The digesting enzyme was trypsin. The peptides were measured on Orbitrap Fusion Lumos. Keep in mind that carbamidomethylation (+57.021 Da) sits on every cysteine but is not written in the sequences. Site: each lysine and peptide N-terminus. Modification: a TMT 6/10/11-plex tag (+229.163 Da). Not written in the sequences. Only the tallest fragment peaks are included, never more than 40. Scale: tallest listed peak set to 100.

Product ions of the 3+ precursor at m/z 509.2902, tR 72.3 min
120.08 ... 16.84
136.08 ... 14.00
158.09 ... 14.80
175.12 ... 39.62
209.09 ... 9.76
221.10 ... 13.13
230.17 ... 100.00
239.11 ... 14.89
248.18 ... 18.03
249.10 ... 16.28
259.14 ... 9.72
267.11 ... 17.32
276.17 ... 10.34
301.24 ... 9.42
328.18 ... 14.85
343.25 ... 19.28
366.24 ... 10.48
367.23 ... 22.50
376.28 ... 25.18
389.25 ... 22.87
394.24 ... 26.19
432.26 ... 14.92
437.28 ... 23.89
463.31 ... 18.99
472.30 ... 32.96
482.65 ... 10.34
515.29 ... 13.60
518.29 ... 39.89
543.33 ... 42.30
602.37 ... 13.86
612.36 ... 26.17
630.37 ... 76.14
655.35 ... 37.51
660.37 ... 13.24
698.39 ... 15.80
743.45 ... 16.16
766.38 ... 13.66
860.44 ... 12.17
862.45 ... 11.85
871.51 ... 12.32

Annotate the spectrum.
158.09 y1-NH3 | 175.12 y1 | 230.17 whole tag | 239.11 internal HE-CO | 249.10 internal HE-H2O | 259.14 y2-NH3 | 267.11 internal HE | 276.17 y2 | 328.18 y5++ | 343.25 b1 | 389.25 y3 | 472.30 b2 | 518.29 y4 | 543.33 b3 | 602.37 a4 | 612.36 b4-H2O | 630.37 b4 | 655.35 y5 | 743.45 b5 | 766.38 y6-NH3 | 871.51 b6

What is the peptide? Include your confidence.
IEASLQHEITR - near certain

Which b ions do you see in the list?
b1, b2, b3, b4, b5 and b6.

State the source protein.
Unconventional myosin-Va (Myo5a, Q99104), residues 1370 to 1380.

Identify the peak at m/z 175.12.
At m/z 175.12 the ion is y1, which denotes the last residue (R), charge 1+.